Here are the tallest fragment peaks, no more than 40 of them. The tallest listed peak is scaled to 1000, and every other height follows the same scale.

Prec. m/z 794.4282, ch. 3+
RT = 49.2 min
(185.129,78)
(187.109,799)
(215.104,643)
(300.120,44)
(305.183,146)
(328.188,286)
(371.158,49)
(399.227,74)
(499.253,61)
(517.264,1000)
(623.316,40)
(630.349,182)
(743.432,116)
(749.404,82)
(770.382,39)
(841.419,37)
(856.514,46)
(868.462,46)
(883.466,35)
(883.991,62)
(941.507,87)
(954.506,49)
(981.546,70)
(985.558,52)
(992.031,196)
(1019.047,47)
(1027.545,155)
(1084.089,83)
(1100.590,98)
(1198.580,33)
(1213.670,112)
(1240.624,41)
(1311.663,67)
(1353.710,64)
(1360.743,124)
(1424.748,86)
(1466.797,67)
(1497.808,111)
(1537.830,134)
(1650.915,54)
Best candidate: DVLATN[Deamidated]GVIHFIDELLIPDSAK
Assignment confidence: firm
PTMs: deamidation on N6; Theoretical neutral mass: 2380.2526 Da; Cleavages seen: 16 of 21; Protein: Transforming growth factor-beta-induced protein ig-h3 (TGFBI, F6UMQ4); Residues: 356-377; Taxon: Equus caballus; Observed mass: 2380.263 Da; Residues whose order the peaks leave open: D1-V2, G7-I9, S20-K22
Fragment matches:
mz,ion
305.183,y3
517.264,y5
630.349,y6
743.432,y7
856.514,y8
985.558,y9
1100.590,y10
1213.670,y11
1360.743,y12
1497.808,y13
749.404,y13²⁺
883.991,y16²⁺
941.507,y17²⁺
992.031,y18²⁺
1027.545,y19²⁺
1084.089,y20²⁺
215.104,b2
328.188,b3
399.227,b4
981.546,b18²⁺
499.253,y5-H2O
187.109,a2
185.129,int(LA)
300.120,int(PDS)
371.158,int(PDSA)

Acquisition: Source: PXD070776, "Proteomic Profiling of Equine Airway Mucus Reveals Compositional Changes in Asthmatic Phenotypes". The specimen is from Equus caballus. Sample details: material: airway mucus from bronchoalveolar lavage fluid; extract: Alcian Blue precipitated mucus pellet, FASP tryptic digest. Digestion of the proteins employed trypsin. Fragmentation: HCD; instrument: Q Exactive HF.